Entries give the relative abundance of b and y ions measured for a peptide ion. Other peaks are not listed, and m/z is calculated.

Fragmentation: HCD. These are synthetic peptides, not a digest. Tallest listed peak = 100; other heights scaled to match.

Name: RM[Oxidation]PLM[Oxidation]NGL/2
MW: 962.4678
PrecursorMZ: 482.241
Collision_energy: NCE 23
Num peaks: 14
132.10 33 y_1
189.12 30 y_2
257.64 16 b_4 2+
303.17 28 y_3
304.14 52 b_2
331.16 32 b_5 2+
388.18 25 b_6 2+
416.69 100 b_7 2+
450.20 7 y_4
514.28 69 b_4
660.34 15 y_6
661.32 82 b_5
775.36 25 b_6
832.38 48 b_7

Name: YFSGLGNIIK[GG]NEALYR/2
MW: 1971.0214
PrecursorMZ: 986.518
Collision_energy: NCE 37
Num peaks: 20
175.12 32 y_1
311.14 25 b_2
338.18 24 y_2
398.17 4 b_3
451.27 16 y_3
455.19 6 b_4
522.30 41 y_4
625.30 3 b_6
651.35 21 y_5
739.34 3 b_7
765.39 60 y_6
852.43 3 b_8
1007.53 92 y_7
1120.61 100 y_8
1233.69 35 y_9
1347.74 28 y_10
1404.76 76 y_11
1517.84 9 y_12
1574.86 15 y_13
1661.90 21 y_14

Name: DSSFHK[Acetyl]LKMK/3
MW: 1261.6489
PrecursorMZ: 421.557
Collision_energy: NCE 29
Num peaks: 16
147.11 37 y_1
203.07 21 b_2
260.17 1 y_4 2+
278.15 30 y_2
345.22 9 y_5 2+
406.25 13 y_3
413.75 92 y_6 2+
487.29 50 y_7 2+
519.33 18 y_4
530.80 100 y_8 2+
574.32 45 y_9 2+
689.44 39 y_5
744.33 1 b_6
826.50 19 y_6
857.42 1 b_7
973.57 1 y_7

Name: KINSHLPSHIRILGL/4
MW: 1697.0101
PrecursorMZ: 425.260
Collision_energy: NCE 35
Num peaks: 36
132.10 100 y_1
189.12 57 y_2
242.19 4 b_2
290.66 30 b_5 2+
302.21 4 y_3
347.21 11 b_6 2+
356.23 4 b_3
411.27 48 y_7 2+
419.26 4 y_11 3+
428.58 33 b_11 3+
439.25 4 b_8 2+
443.26 9 b_4
448.27 5 y_12 3+
454.79 18 y_8 2+
466.28 10 b_12 3+
486.28 8 y_13 3+
503.31 53 y_9 2+
503.97 5 b_13 3+
507.78 6 b_9 2+
522.98 10 b_14 3+
523.98 6 y_14 3+
559.86 14 y_10 2+
571.39 63 y_5
580.32 72 b_5
628.39 4 y_11 2+
642.37 9 b_11 2+
671.90 3 y_12 2+
684.48 68 y_6
693.40 20 b_6
698.91 3 b_12 2+
728.92 6 y_13 2+
821.54 14 y_7
877.49 3 b_8
908.57 19 y_8
1005.62 30 y_9
1118.70 3 y_10

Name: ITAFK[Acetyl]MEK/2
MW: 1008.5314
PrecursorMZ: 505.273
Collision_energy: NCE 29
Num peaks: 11
147.11 21 y_1
215.14 29 b_2
276.16 3 y_2
362.69 3 y_5 2+
398.21 4 y_6 2+
407.20 11 y_3
448.73 3 y_7 2+
577.30 16 y_4
724.37 30 y_5
795.41 100 y_6
896.45 78 y_7

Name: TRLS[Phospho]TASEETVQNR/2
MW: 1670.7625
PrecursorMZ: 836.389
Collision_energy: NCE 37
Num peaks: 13
175.12 86 y_1
258.16 100 b_2
289.16 25 y_2
371.24 26 b_3
417.22 25 y_3
516.29 26 y_4
617.34 73 y_5
710.32 6 b_6
746.38 65 y_6
875.42 26 y_7
962.45 82 y_8
1033.49 75 y_9
1134.54 67 y_10

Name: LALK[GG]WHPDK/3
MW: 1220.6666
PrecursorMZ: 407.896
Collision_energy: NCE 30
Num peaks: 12
147.11 17 y_1
185.13 27 b_2
262.14 16 y_2
341.67 2 y_5 2+
359.19 100 y_3
462.74 19 y_6 2+
496.25 19 y_4
519.28 34 y_7 2+
554.80 21 y_8 2+
682.33 38 y_5
924.47 31 y_6
1037.55 2 y_7

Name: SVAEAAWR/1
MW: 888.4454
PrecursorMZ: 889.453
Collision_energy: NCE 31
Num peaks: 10
175.12 91 y_1
187.11 11 b_2
258.14 15 b_3
361.20 18 y_2
387.19 20 b_4
432.24 11 y_3
458.22 36 b_5
503.27 100 y_4
529.26 32 b_6
715.34 11 b_7